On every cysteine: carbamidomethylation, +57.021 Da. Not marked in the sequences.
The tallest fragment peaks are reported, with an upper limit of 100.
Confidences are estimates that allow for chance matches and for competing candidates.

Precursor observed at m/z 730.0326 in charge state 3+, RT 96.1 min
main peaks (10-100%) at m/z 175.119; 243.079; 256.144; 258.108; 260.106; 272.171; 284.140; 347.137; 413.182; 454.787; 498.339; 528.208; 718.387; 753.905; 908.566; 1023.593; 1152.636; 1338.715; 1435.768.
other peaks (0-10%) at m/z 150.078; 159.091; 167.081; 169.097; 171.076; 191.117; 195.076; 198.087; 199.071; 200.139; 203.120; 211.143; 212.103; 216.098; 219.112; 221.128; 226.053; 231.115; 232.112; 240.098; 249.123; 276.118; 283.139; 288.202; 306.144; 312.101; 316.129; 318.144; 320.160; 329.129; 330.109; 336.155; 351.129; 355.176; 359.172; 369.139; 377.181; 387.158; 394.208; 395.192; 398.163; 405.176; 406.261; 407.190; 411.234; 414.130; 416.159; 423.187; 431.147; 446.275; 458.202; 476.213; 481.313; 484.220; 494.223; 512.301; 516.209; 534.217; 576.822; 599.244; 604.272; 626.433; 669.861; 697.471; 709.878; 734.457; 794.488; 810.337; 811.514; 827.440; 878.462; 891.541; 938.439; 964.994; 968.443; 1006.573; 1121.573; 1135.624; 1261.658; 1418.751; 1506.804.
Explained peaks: y1 +R (175.119); y2 +I (288.202); y4 +PL (498.339); y5 +K (626.433); y6 +A (697.471); y7 +N (811.514); y7^2 (406.261); y8 +P (908.566); y8^2 (454.787); y9 +D (1023.593); y9^2 (512.301); y10 +E (1152.636); y10^2 (576.822); y11 +W (1338.715); y11^2 (669.861); y12 +P (1435.768); y12^2 (718.387); y13 +A (1506.804); y13^2 (753.905); y14^2 +F (827.440); y17^2 +SST (964.994); b2 +MQ (260.106); b3 +S (347.137); y4-NH3 (481.313); y7-NH3 (794.488); y8-NH3 (891.541); y8-NH3^2 (446.275); y9-NH3 (1006.573); y12-NH3 (1418.751); y12-NH3^2 (709.878); b2-NH3 (243.079); b3-H2O (329.129); b3-NH3 (330.109); b4-H2O (416.159); a2 (232.112); internal-AP (169.097); internal-FA-CO (191.117); internal-QS-H2O (198.087); internal-AK (200.139); internal-PL (211.143); internal-PN (212.103); internal-QS (216.098); internal-FA (219.112); internal-TF-CO (221.128); internal-TF (249.123); internal-PW-CO (256.144); internal-SST-H2O (258.108); internal-SST (276.118); internal-PNA (283.139); internal-PW (284.140); internal-WE (316.129); internal-STF-H2O (318.144); internal-TFA (320.160); internal-STF (336.155); internal-APW (355.176); internal-DPNA (398.163); internal-STFA (407.190); internal-PNAK (411.234); internal-PWE (413.182); internal-SSTF (423.187); internal-APWE (484.220); internal-PWED (528.208); imm(W) (159.091)
Ranked matches:
#1 MQSSTFAPWEDPNAKPLIR [very strong, 99%]
Modified residues: none; Formula: C98H150N26O29S; Explained intensity: 83%; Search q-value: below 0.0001; Species: Ruegeria pomeroyi; Neutral mass: 2187.076 Da; Residues the ladder does not order: M1-Q2, S4-T5, P16-L17

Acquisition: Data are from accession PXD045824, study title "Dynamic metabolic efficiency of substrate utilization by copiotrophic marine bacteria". The study covers Alteromonas macleodii and Ruegeria pomeroyi DSS-3. The sample: strain: DSS-3; material: cells; medium: glucose + acetate. The digesting enzyme was trypsin. Run on Orbitrap Fusion.